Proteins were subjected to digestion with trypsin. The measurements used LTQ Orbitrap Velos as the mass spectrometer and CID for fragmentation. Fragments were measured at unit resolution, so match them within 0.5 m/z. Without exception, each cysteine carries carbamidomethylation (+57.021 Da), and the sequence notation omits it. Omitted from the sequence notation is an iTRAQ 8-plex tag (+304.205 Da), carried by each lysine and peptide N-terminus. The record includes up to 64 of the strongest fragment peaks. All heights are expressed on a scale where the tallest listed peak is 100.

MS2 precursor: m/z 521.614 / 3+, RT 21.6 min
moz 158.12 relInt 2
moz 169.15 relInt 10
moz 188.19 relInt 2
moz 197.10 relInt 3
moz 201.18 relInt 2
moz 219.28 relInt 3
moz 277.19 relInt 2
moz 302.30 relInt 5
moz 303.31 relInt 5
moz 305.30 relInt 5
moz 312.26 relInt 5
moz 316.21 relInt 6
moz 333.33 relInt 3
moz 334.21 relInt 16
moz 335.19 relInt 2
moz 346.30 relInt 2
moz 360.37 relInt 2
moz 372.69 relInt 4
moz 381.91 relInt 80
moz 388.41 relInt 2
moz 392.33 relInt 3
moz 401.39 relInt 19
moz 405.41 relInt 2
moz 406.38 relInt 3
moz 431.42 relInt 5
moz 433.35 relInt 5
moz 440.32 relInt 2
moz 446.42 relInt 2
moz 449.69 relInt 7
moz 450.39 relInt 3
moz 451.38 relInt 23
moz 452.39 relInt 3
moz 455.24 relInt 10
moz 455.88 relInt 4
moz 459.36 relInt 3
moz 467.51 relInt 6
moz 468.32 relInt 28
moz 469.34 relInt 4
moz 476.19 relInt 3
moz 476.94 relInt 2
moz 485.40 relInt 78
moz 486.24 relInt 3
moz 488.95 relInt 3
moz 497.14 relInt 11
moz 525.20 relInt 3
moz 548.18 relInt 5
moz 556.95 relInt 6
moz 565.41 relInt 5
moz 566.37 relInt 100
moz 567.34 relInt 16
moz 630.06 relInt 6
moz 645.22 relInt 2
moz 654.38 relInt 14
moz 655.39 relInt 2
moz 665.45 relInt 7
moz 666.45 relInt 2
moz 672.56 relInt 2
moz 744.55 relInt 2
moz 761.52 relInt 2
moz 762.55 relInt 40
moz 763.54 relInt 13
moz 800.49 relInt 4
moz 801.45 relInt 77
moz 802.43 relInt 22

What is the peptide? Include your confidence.
YGEM(+15.99)PVDK (very strong, 99%)

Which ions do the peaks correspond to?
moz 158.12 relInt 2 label unknown
moz 169.15 relInt 10 label unknown
moz 188.19 relInt 2 label unknown
moz 197.10 relInt 3 label unknown
moz 201.18 relInt 2 label unknown
moz 219.28 relInt 3 label unknown
moz 277.19 relInt 2 label unknown
moz 302.30 relInt 5 label unknown
moz 303.31 relInt 5 label unknown
moz 305.30 relInt 5 label unknown
moz 312.26 relInt 5 label unknown
moz 316.21 relInt 6 label unknown
moz 333.33 relInt 3 label unknown
moz 334.21 relInt 16 label unknown
moz 335.19 relInt 2 label unknown
moz 346.30 relInt 2 label unknown
moz 360.37 relInt 2 label unknown
moz 372.69 relInt 4 label unknown
moz 381.91 relInt 80 label y(4)++
moz 388.41 relInt 2 label unknown
moz 392.33 relInt 3 label unknown
moz 401.39 relInt 19 label b(4)++
moz 405.41 relInt 2 label unknown
moz 406.38 relInt 3 label unknown
moz 431.42 relInt 5 label unknown
moz 433.35 relInt 5 label y(1)-H2O
moz 440.32 relInt 2 label a(1)
moz 446.42 relInt 2 label unknown
moz 449.69 relInt 7 label unknown
moz 450.39 relInt 3 label unknown
moz 451.38 relInt 23 label y(1)
moz 452.39 relInt 3 label y(1) 13C
moz 455.24 relInt 10 label y(5)++
moz 455.88 relInt 4 label unknown
moz 459.36 relInt 3 label unknown
moz 467.51 relInt 6 label unknown
moz 468.32 relInt 28 label b(1)
moz 469.34 relInt 4 label b(1) 13C
moz 476.19 relInt 3 label unknown
moz 476.94 relInt 2 label unknown
moz 485.40 relInt 78 label unknown
moz 486.24 relInt 3 label unknown
moz 488.95 relInt 3 label unknown
moz 497.14 relInt 11 label unknown
moz 525.20 relInt 3 label unknown
moz 548.18 relInt 5 label unknown
moz 556.95 relInt 6 label unknown
moz 565.41 relInt 5 label unknown
moz 566.37 relInt 100 label y(2)
moz 567.34 relInt 16 label y(2) 13C
moz 630.06 relInt 6 label unknown
moz 645.22 relInt 2 label unknown
moz 654.38 relInt 14 label b(3)
moz 655.39 relInt 2 label b(3) 13C
moz 665.45 relInt 7 label y(3)
moz 666.45 relInt 2 label y(3) 13C
moz 672.56 relInt 2 label unknown
moz 744.55 relInt 2 label unknown
moz 761.52 relInt 2 label unknown
moz 762.55 relInt 40 label y(4)
moz 763.54 relInt 13 label y(4) 13C
moz 800.49 relInt 4 label unknown
moz 801.45 relInt 77 label b(4)
moz 802.43 relInt 22 label b(4) 13C

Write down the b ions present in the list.
b1, b3 and b4.

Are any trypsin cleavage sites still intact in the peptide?
Missed cleavages: none.

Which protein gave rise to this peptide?
Scaffold protein ILK (Ilk, Q99J82, Rattus norvegicus), residues 132 to 139.

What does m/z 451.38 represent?
At m/z 451.38: y(1), corresponding to the last residue (K), charge 1+.